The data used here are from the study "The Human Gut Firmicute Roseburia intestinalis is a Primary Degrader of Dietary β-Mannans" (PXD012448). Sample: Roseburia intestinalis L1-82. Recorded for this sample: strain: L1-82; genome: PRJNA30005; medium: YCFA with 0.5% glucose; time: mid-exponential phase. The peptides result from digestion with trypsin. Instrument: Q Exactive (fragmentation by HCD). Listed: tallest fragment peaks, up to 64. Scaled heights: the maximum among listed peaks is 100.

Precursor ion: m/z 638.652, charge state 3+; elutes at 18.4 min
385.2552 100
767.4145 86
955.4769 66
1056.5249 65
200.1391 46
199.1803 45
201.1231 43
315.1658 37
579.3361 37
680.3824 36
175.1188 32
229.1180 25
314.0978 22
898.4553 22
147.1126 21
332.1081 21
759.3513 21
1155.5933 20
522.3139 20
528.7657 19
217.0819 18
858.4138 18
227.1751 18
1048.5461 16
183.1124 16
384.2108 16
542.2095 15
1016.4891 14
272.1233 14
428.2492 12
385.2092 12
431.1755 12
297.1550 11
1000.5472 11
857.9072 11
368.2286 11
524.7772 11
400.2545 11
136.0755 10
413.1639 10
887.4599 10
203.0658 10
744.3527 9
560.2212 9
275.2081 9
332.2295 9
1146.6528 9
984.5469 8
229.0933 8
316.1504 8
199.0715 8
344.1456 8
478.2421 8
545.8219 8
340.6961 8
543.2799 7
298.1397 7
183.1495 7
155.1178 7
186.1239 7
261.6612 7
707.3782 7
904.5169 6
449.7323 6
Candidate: AKDIDSEVTGMSTGHPIR (confidence 99%)
Elemental formula: C79H132N24O29S
Monoisotopic mass: 1912.9313 Da
Backbone bonds with an ion: 14 of 17
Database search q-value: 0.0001
Protein match: Probable nitronate monooxygenase (RIL182_00326, C7G5L2)
Taxon: Roseburia intestinalis
Residues the ladder does not order: A1-K2, S6-E7, P16-I17
Fragment assignments: 175.1188 y_1, 183.1124 b_2-17, 199.0715 int. SE-18, 200.1391 b_2, 201.1231 int. VT, 203.0658 int. DS, 217.0819 int. SE, 229.1180 int. DI, 261.6612 y_4^2, 297.1550 b_3-18, 298.1397 b_3-17, 314.0978 int. DSE-18, 315.1658 b_3, 316.1504 int. IDS, 332.1081 int. DSE, 340.6961 y_6^2, 344.1456 int. DID, 368.2286 y_3-17, 384.2108 y_7^2, 385.2552 y_3, 400.2545 a_4, 428.2492 b_4, 431.1755 int. DIDS, 449.7323 y_8^2, 478.2421 y_9^2, 522.3139 y_4, 528.7657 y_10^2, 543.2799 b_5, 579.3361 y_5, 680.3824 y_6, 759.3513 b_7, 767.4145 y_7, 857.9072 y_16^2, 858.4138 b_8, 898.4553 y_8, 955.4769 y_9, 1016.4891 b_10, 1056.5249 y_10, 1155.5933 y_11